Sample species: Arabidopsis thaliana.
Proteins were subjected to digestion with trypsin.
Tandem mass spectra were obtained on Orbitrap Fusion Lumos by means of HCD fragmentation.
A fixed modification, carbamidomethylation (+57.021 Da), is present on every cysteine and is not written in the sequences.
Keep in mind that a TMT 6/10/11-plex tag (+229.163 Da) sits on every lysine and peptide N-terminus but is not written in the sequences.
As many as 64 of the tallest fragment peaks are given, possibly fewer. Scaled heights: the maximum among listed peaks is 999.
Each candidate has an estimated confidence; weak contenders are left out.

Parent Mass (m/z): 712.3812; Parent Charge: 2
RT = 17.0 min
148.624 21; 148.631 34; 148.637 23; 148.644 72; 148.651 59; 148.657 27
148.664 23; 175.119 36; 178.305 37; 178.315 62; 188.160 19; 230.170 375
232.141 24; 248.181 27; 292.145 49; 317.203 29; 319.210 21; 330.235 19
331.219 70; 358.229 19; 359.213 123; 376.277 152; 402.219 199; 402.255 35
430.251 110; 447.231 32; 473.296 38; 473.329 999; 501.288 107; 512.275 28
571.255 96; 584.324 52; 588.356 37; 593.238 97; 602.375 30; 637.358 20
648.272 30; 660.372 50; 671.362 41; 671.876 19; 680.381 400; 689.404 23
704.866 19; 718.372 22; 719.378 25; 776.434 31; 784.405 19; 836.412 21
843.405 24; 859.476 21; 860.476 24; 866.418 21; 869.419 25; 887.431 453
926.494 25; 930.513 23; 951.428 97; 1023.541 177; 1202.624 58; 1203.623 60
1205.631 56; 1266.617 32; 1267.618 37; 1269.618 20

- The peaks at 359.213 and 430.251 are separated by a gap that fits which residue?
  Measured gap 71.038 versus residue mass 71.037: a match to alanine (A).

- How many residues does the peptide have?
  The peptide has 9 residues.

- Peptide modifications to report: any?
  Yes, it is modified: oxidation on M4.

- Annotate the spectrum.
  m/z 376.277: y1 +K
m/z 473.329: y2 +P
m/z 588.356: y3 +D
m/z 689.404: y4 +T
m/z 776.434: y5 +S
m/z 359.213: b1 +E
m/z 430.251: b2 +A
m/z 501.288: b3 +A
m/z 951.428: b7
m/z 859.476: y6-64
m/z 930.513: y7-64
m/z 584.324: b4-64
m/z 671.362: b5-64
m/z 887.431: b7-64
m/z 331.219: a1
m/z 402.255: a2
m/z 473.296: a3
m/z 680.381: p-64(2+)
m/z 230.170: tag ion

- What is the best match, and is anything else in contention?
  EAAM[+15.9949]STDPK
Estimated probability: 0.99